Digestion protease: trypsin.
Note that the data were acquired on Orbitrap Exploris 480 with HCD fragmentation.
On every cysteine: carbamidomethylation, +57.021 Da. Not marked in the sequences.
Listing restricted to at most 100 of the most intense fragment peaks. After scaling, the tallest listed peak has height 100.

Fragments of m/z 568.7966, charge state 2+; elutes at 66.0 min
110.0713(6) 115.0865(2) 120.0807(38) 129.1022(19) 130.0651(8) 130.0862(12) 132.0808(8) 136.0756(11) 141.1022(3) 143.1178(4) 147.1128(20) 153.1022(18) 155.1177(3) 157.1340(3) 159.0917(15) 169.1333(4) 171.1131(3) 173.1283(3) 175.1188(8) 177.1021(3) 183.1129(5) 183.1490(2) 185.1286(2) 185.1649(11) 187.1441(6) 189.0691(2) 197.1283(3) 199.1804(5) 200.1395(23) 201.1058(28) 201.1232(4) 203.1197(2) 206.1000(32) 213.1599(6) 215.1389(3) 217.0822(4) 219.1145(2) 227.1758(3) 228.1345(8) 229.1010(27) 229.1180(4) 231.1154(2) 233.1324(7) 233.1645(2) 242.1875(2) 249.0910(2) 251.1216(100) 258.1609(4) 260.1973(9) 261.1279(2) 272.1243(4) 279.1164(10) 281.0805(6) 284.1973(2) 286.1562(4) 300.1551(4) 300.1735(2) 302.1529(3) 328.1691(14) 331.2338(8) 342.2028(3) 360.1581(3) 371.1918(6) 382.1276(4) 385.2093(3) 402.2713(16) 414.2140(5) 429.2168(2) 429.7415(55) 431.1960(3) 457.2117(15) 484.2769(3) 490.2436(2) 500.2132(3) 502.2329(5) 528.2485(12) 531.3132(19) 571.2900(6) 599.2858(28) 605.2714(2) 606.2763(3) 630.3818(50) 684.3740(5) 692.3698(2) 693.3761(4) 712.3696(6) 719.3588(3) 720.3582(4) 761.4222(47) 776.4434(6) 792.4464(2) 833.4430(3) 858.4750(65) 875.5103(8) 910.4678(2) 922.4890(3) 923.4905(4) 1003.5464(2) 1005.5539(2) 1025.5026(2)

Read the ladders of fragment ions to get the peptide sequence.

The precursor sits at m/z 568.7966 with charge 2+, so the neutral mass is 1135.579 Da.

y-ion series, C-terminus onward, starting at 19.018 (water plus a proton):
y1 147.1128: +128.0950 = K
y2 260.1973: +113.0845 = L/I
y3 331.2338: +71.0365 = A
y4 402.2713: +71.0375 = A
y5 531.3132: +129.0419 = E
y6 630.3818: +99.0686 = V
y7 761.4222: +131.0404 = M
y8 858.4750: +97.0528 = P
From the last y ion to the whole peptide (MH+): 278.11 = possibly F + M (order not shown)

For the b series, read from the N-terminus and start from a proton (1.007):
b2 279.1164: +278.1091 = possibly D + Y, or F + M (order not shown)
b ion 606.2763: +327.1599 = an unresolved gap

These steps get as far as [gap 278.1091]PMVEAALK, leaving the gaps open. Any L could be I.

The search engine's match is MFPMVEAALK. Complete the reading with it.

MF accounts for the 278.1091 gap (calc. 278.109).
Calculated mass 1135.577 Da; observed 1135.579 Da.

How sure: 99%
Interpreted peaks:
120.0807,imm F
129.1022,y1-H2O+
130.0862,y1-NH3+
147.1128,y1+
157.1340,int AL-CO
185.1286,int AL
201.1058,int PM-CO
201.1232,int VE-CO
203.1197,int MV-CO
229.1010,int PM
229.1180,int VE
231.1154,int MV
242.1875,y2-H2O+
251.1216,a2+
260.1973,y2+
272.1243,int EAA
279.1164,b2+
300.1551,int VEA
328.1691,int PMV
331.2338,y3+
360.1581,int MVE
371.1918,int VEAA
385.2093,int EAAL
402.2713,y4+
429.7415,y8++
431.1960,int MVEA
457.2117,int PMVE
528.2485,int PMVEA
531.3132,y5+
599.2858,int PMVEAA
606.2763,b5+
630.3818,y6+
761.4222,y7+
858.4750,y8+